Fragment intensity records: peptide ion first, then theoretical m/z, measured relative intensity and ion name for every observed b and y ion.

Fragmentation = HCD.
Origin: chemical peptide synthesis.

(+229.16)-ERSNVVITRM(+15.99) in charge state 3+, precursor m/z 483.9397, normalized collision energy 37
1027.6097:61 b7+
914.5257:272 b6+
815.4573:121 b5+
716.3889:61 b4+
635.3545:182 y5+
602.3459:91 b3+
564.8323:424 b8++
536.2861:212 y4+
515.3139:272 b2+
514.3085:636 b7++
457.7665:999 b6++
423.2020:91 y3+
408.2323:394 b5++
358.6981:303 b4++
301.6766:61 b3++
258.1606:303 b2++
166.0532:151 y1+

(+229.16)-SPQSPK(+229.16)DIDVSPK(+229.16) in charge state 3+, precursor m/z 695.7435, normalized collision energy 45
1612.8947:10 b11+
1426.7942:20 b9+
1198.6832:50 b7+
1002.5669:40 y7+
887.5400:80 y6+
855.4774:20 b12++
774.4559:110 y5+
772.4584:20 y10++
728.9424:20 y9++
713.9008:90 b9++
659.4290:230 y4+
629.3456:180 b4+
599.8452:140 b7++
560.3605:300 y3+
542.3136:230 b3+
473.3285:999 y2+
376.2757:400 y1+
317.2022:829 b1+

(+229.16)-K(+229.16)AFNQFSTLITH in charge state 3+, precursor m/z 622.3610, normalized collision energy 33
1194.7035:10 b6+
1047.6351:20 b5+
919.5765:20 b4+
855.5032:60 b11++
804.9793:110 b10++
748.4373:320 b9++
691.8953:679 b8++
671.3723:30 y6+
658.4652:10 b2+
641.3714:270 b7++
597.8554:200 b6++
587.4281:30 b1+
524.3212:270 b5++
460.2919:60 b4++
403.2704:30 b3++
370.2085:60 y3+
329.7362:30 b2++
294.2177:20 b1++
257.1244:500 y2+
156.0768:999 y1+

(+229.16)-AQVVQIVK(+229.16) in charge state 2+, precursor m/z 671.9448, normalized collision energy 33
1042.6823:210 y7+
967.6138:300 b7+
914.6236:270 y6+
868.5453:480 b6+
815.5552:639 y5+
755.4613:649 b5+
716.4868:649 y4+
627.4027:719 b4+
588.4282:480 y3+
528.3343:819 b3+
475.3441:739 y2+
429.2659:849 b2+
376.2757:999 y1+
301.2073:649 b1+

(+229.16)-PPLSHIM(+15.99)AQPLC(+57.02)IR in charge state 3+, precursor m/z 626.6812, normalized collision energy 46
857.4662:150 y7+
786.4291:40 y6+
761.4507:160 b5+
659.3630:110 b10++
658.3705:360 y5+
624.3918:999 b4+
610.8366:20 b9++
561.3177:60 y4+
546.8073:30 b8++
537.3598:460 b3+
511.2887:100 b7++
448.2337:90 y3+
437.7710:60 b6++
424.2757:70 b2+
381.2290:290 b5++
327.2230:100 b1+
288.2030:100 y2+
281.1625:10 y4++
175.1190:380 y1+

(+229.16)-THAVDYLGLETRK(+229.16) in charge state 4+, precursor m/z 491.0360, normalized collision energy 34
932.5726:20 y6+
916.4726:20 b6+
753.4092:80 b5+
747.4299:60 y11++
711.9113:280 y10++
662.3771:999 y9++
638.3823:20 b4+
604.8636:579 y8++
544.3087:40 y12+++
543.7927:50 b8++
539.3139:330 b3+
523.3320:519 y7++
515.2820:10 b7++
468.2768:659 b2+
466.7899:849 y6++
458.7399:120 b6++
438.2792:50 y5++
381.7372:30 y4++
377.2083:909 b5++
376.2757:130 y1+
331.2179:110 b1+
319.6948:140 b4++
317.2159:350 y3++
270.1606:729 b3++
266.6920:10 y2++
234.6420:929 b2++

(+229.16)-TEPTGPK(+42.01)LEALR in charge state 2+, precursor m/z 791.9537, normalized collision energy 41
1408.7885:50 b11+
1252.6896:90 y11+
1224.6674:40 b9+
1123.6470:589 y10+
1095.6248:30 b8+
1026.5942:90 y9+
982.5406:220 b7+
925.5466:210 y8+
868.5251:130 y7+
771.4723:40 y6+
715.3824:360 b5+
658.3609:180 b4+
601.3668:110 y5+
557.3132:50 b3+
491.7740:30 b7++
488.2827:120 y4+
460.2605:889 b2+
434.7662:30 y7++
359.2401:619 y3+
331.2179:779 b1+
288.2030:130 y2+
175.1190:999 y1+

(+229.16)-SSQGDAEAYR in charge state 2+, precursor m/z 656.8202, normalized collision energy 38
1138.5214:90 b9+
996.4381:160 y9+
975.4581:320 b8+
909.4061:60 y8+
904.4210:440 b7+
781.3475:90 y7+
775.3784:240 b6+
724.3260:20 y6+
704.3412:929 b5+
609.2991:999 y5+
589.3143:70 b4+
538.2620:40 y4+
532.2928:130 b3+
409.2194:470 y3+
404.2343:130 b2+
338.1823:80 y2+
317.2022:230 b1+
175.1190:629 y1+